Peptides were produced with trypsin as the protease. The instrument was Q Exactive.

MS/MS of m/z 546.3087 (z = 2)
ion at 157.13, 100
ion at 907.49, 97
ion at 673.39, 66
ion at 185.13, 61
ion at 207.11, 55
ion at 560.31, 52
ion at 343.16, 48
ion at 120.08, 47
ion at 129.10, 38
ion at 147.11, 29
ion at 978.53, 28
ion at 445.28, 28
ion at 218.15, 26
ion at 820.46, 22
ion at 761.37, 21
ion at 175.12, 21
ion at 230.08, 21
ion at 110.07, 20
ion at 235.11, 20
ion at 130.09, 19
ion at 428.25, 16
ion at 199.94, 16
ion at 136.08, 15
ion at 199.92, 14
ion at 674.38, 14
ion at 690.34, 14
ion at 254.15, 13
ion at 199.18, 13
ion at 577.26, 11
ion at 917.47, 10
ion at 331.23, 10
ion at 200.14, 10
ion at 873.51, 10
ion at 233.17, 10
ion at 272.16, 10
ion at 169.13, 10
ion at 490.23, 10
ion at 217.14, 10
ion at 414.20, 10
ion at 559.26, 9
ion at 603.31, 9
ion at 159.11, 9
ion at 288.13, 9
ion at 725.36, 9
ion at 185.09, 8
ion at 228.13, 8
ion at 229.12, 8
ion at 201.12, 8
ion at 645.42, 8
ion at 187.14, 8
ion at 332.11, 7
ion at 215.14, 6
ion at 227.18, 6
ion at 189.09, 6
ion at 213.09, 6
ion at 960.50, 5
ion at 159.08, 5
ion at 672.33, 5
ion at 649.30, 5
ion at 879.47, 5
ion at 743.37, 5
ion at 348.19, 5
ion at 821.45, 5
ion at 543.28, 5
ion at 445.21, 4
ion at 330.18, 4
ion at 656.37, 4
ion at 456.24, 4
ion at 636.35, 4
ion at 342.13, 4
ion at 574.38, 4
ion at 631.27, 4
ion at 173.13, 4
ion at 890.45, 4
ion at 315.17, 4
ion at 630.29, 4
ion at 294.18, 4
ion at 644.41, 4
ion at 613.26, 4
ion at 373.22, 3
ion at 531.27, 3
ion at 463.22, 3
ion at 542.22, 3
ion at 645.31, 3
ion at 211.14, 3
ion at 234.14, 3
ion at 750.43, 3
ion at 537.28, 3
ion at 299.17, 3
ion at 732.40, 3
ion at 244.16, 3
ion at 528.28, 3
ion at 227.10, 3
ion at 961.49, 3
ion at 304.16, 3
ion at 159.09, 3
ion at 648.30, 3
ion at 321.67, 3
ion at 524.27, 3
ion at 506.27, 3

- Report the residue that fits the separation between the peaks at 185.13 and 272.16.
  The residue mass of serine (S) is 87.03, which matches the gap of 87.03.

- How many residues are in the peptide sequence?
  10 residues in total.

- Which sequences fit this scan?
  - LASFIDNIAK, 0.99

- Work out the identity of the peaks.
  imm F	120.08
y1-H2O	129.10
y1-NH3	130.09
y1	147.11
a2	157.13
AS internal	159.08
b2	185.13
y2-H2O	200.14
y2-NH3	201.12
SF-CO internal	207.11
y2	218.15
NI internal	228.13
ID internal	229.12
DN internal	230.08
SF internal	235.11
a3	244.16
b3-H2O	254.15
b3	272.16
NIA internal	299.17
SFI-H2O internal	330.18
y3	331.23
IDN internal	343.16
SFI internal	348.19
DNIA internal	414.20
y4-NH3	428.25
y4	445.28
IDNI internal	456.24
SFID internal	463.22
FIDN internal	490.23
y5-NH3	543.28
y5	560.31
y6-NH3	656.37
y6	673.39
b7-H2O	743.37
y7	820.46
y8	907.49
y9	978.53

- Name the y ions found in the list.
  y1, y2, y3, y4, y5, y6, y7, y8 and y9.

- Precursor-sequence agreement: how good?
  The calculated m/z comes out at 546.3084, for an error of +0.5 ppm.

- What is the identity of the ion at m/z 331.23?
  Ion y3 is the peak at m/z 331.23: the last 3 residues (IAK), charge 1+.

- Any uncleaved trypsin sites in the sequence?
  Count: 0.